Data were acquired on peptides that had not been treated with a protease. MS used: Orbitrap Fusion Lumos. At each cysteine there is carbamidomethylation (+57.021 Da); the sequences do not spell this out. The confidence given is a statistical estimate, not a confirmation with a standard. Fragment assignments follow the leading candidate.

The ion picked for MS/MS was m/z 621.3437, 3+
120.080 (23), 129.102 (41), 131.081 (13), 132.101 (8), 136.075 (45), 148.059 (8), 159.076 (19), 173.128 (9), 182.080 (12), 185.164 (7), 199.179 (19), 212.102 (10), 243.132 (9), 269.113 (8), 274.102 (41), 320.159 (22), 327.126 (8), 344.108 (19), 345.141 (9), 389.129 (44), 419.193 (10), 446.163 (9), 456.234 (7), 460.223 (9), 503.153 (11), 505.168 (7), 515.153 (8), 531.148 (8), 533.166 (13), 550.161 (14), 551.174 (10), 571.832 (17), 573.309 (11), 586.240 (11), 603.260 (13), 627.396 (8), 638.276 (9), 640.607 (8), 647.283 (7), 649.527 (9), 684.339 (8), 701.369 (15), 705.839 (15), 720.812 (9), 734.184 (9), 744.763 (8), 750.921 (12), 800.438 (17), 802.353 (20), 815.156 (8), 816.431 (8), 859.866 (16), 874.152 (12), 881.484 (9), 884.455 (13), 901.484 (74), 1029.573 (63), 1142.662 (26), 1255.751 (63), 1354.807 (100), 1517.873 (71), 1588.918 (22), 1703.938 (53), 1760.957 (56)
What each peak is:
y12: 1354.807
y8: 901.484
y13: 1517.873
y9: 1029.573
y11: 1255.751
y16: 1760.957
y15: 1703.938
imm(Y): 136.075
b3: 274.102
y10: 1142.662
y14: 1588.918
b2: 159.076
y10^2+: 571.832
y7: 800.438
y6: 701.369
a2: 131.081
y8-17: 884.455
y13-17^2+: 750.921
y5: 573.309
b4: 345.141
y4: 460.223
b4-18: 327.126
y6-17: 684.339
Best hit: TGDAYVILKTVQLRNGN, 0.99
PTMs: none | Chemical formula: C81H136N24O26 | Theoretical neutral mass: 1861.0058 Da | Mass error: +1.9 ppm | Intensity explained: 60% | Backbone bonds with an ion: 13 of 16 | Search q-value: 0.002 | Precursor neutral mass: 1861.009 Da | Residues the ladder does not order: R14-N17